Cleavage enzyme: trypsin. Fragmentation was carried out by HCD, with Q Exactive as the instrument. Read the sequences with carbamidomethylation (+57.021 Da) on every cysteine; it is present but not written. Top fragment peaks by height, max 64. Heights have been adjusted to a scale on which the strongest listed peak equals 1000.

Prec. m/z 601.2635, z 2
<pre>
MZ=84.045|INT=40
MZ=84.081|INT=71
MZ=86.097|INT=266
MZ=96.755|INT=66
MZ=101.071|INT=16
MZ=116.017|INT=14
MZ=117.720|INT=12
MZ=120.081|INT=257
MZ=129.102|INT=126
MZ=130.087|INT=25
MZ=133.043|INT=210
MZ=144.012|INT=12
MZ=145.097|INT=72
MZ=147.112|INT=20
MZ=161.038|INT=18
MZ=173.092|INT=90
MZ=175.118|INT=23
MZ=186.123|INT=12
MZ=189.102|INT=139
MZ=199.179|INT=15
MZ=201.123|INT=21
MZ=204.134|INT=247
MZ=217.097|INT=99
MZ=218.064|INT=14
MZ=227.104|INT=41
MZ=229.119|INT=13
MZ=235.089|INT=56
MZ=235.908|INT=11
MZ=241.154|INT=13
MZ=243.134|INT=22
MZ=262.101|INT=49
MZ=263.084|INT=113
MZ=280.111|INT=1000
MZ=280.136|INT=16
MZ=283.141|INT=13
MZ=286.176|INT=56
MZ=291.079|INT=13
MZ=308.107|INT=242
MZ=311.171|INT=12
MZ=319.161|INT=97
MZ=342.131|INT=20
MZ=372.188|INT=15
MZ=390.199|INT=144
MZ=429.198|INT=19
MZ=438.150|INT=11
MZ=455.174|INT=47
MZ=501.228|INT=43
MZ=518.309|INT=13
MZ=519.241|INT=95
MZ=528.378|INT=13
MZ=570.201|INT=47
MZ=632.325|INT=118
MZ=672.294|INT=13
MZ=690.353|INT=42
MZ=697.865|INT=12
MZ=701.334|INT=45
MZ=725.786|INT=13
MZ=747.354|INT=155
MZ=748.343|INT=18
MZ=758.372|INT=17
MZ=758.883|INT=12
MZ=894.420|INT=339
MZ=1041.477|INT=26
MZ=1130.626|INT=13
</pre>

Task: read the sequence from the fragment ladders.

The precursor is at m/z 601.2635, its charge is 2+, and its neutral mass is 1200.512 Da.

Reading the y ions from the C-terminus, with water plus a proton (19.018) as the start:
y1 147.112: +128.094 = K
y2 204.134: +57.022 = G
y3 319.161: +115.027 = D
y4 390.199: +71.038 = A
y5 519.241: +129.042 = E
y6 632.325: +113.084 = L/I
y7 747.354: +115.029 = D
y8 894.420: +147.066 = F
Last y -> MH+ (whole peptide): 307.10 = a gap (could be C(+57.02) + F, in either order)

Starting from a proton (1.007), the b series reads from the N-terminus:
b2 308.107: +307.100 = a gap (could be C(+57.02) + F, in either order)
b3 455.174: +147.067 = F
b4 570.201: +115.027 = D

The steps fix [gap 307.100]FDLEADGK, where a mass stands for residues that they leave open. L stands for leucine or isoleucine, which have the same mass.

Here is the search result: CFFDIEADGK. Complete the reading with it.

C[+57.0215]F weighs 307.099, for the gap of 307.100.
Whole peptide: calculated 1200.512 Da, measured 1200.512.

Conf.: 0.99
Marked peaks: 84.05: E-18 immonium; 84.08: K-17 immonium; 86.10: L/I immonium; 120.08: F immonium; 129.10: y1-18; 130.09: y1-17; 133.04: a1; 147.11: y1; 186.12: y2-18; 201.12: int(DI-28); 204.13: y2; 229.12: int(DI); 243.13: int(IE); 280.11: a2; 308.11: b2; 319.16: y3; 372.19: y4-18; 390.20: y4; 429.20: int(DIEA); 455.17: b3; 501.23: y5-18; 519.24: y5; 570.20: b4; 632.33: y6; 747.35: y7; 894.42: y8